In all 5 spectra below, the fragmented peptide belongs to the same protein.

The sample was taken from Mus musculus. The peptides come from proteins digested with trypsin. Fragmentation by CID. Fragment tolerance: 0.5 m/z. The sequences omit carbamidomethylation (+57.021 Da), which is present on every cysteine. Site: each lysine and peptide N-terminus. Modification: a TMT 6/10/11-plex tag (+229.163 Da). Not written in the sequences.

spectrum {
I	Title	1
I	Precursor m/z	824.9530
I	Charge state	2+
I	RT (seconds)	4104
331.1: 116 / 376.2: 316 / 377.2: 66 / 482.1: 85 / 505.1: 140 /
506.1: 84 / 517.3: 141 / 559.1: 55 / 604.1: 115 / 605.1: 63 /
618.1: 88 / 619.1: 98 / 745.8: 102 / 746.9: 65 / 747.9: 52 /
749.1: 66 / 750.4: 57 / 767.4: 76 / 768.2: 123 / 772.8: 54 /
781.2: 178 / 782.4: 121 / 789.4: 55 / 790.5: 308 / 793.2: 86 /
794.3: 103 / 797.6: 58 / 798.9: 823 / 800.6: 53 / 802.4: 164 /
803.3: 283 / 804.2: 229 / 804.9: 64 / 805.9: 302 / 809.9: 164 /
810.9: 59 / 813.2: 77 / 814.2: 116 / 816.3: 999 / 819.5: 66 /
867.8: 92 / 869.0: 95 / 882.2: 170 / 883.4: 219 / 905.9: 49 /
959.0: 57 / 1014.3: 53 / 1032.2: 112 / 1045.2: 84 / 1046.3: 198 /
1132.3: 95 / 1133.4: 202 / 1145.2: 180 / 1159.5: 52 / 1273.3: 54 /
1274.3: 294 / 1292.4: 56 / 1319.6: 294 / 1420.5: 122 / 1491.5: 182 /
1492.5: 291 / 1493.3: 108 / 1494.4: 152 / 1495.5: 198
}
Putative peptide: TWSYTYLEK
Estimated confidence: 99%
Fragment annotation: 331.1 is b1; 376.2 is y1; 377.2 is y1 iso1; 505.1 is y2; 517.3 is b2; 604.1 is b3; 618.1 is y3; 749.1 is b4-18; 767.4 is b4; 781.2 is y4; 882.2 is y5; 1014.3 is b6-17; 1045.2 is y6; 1132.3 is y7; 1273.3 is b8

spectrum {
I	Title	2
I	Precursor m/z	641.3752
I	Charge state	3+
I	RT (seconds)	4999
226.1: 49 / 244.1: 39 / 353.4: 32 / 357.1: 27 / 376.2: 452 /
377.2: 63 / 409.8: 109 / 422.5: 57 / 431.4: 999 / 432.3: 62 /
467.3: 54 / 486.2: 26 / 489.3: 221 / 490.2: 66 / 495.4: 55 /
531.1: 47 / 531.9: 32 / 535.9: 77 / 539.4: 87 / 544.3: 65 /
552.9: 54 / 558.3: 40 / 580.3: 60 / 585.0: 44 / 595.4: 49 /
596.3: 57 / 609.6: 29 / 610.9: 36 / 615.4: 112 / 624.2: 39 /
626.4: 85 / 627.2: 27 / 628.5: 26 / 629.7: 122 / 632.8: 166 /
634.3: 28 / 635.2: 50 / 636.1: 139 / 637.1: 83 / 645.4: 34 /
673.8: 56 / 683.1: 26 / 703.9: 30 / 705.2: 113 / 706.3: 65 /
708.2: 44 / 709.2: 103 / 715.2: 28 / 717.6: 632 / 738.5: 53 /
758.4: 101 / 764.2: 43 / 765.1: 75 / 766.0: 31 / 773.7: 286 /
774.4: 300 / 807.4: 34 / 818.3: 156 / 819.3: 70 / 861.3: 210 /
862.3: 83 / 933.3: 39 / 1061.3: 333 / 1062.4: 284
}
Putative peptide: SQLFIDQPQFLK
Estimated confidence: 99%
Fragment annotation: 376.2 is y1; 377.2 is y1 iso1; 409.8 is b5^2; 431.4 is y5^2; 489.3 is y2; 490.2 is y2 iso1; 495.4 is y6^2; 531.1 is b7^2; 558.3 is b3; 636.1 is y3; 705.2 is b4; 706.3 is b4 iso1; 717.6 is b10^2; 764.2 is y4; 773.7 is b11^2; 818.3 is b5; 819.3 is b5 iso1; 861.3 is y5; 862.3 is y5 iso1; 933.3 is b6; 1061.3 is b7; 1062.4 is b7 iso1

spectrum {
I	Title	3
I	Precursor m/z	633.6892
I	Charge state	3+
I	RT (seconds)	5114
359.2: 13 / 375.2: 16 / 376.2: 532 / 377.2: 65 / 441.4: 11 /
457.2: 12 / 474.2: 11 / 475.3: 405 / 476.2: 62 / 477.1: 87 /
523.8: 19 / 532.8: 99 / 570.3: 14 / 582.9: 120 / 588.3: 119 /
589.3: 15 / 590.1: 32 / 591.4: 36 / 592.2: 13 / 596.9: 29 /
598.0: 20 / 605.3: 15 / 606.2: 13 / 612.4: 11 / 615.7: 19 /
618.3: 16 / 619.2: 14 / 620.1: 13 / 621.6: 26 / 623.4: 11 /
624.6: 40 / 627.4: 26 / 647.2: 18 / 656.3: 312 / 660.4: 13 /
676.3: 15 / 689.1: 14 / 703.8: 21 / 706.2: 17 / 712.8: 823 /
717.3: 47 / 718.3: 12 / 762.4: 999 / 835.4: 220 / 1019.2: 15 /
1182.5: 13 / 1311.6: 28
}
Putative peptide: FDLTEPSYELVK
Estimated confidence: 99%
Fragment annotation: 376.2 is y1; 475.3 is y2; 476.2 is y2 iso1; 532.8 is y7^2; 582.9 is b8-18^2; 588.3 is y3; 589.3 is y3 iso1; 656.3 is b9^2; 703.8 is b10-18^2; 712.8 is b10^2; 717.3 is y4; 718.3 is y4 iso1; 762.4 is b11^2 or y11^2; 835.4 is b5; 1182.5 is b8; 1311.6 is b9

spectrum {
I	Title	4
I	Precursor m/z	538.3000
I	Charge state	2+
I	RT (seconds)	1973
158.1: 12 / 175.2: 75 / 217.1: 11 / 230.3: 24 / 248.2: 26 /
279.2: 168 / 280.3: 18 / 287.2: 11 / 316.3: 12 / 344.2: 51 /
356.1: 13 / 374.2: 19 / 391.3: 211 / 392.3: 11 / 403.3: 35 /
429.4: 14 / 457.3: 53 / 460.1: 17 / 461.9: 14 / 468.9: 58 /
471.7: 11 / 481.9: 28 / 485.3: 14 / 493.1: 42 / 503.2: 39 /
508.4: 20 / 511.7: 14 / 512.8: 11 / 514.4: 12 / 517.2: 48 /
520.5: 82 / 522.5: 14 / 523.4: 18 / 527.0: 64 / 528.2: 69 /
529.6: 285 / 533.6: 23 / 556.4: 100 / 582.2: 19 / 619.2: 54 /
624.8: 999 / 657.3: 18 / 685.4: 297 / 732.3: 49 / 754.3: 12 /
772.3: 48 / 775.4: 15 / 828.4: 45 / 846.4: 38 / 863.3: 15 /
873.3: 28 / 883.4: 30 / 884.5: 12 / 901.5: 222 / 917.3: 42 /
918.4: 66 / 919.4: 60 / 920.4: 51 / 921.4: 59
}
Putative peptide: NLVESER
Estimated confidence: 99%
Fragment annotation: 175.2 is y1; 344.2 is b1; 391.3 is y3; 392.3 is y3 iso1; 457.3 is b2; 503.2 is y4-17; 529.6 is precursor-18^2; 556.4 is b3; 685.4 is b4; 732.3 is y6; 772.3 is b5; 901.5 is b6

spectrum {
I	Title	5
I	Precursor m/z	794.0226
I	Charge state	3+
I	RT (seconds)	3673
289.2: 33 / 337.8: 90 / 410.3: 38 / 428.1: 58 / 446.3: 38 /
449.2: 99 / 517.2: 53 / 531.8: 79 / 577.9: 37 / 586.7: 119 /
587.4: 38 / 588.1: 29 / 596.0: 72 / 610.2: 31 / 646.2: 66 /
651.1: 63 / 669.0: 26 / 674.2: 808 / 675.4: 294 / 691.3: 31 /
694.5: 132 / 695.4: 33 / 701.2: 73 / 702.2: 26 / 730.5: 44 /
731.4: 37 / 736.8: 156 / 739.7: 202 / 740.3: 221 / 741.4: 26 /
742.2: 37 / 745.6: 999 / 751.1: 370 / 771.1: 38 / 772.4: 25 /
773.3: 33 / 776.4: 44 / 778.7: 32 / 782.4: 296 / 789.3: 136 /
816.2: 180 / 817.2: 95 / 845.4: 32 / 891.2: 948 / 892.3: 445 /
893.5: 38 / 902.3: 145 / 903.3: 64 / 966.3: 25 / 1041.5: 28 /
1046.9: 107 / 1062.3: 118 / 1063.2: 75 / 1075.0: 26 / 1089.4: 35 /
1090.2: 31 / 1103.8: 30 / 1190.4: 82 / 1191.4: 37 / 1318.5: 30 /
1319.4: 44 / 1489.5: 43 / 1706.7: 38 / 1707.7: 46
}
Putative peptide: GTECDVPTTQCIDPQCGGR
Estimated confidence: 99%
Fragment annotation: 337.8 is y6^2; 449.2 is y4; 517.2 is b3; 531.8 is y9^2; 586.7 is b9-18^2 or y10-18^2; 646.2 is y11^2; 674.2 is y6; 675.4 is y6 iso1; 740.3 is b11^2; 745.6 is y13^2; 789.3 is y7; 891.2 is b6; 892.3 is b6 iso1; 902.3 is y8; 903.3 is y8 iso1; 966.3 is b15^2; 1046.9 is b16^2; 1062.3 is y9; 1063.2 is y9 iso1; 1075.0 is b17^2; 1089.4 is b8; 1190.4 is y10 or b9; 1318.5 is b10; 1489.5 is y13; 1706.7 is b13; 1707.7 is b13 iso1

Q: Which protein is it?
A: Teneurin-3 (Tenm3, Q9WTS6).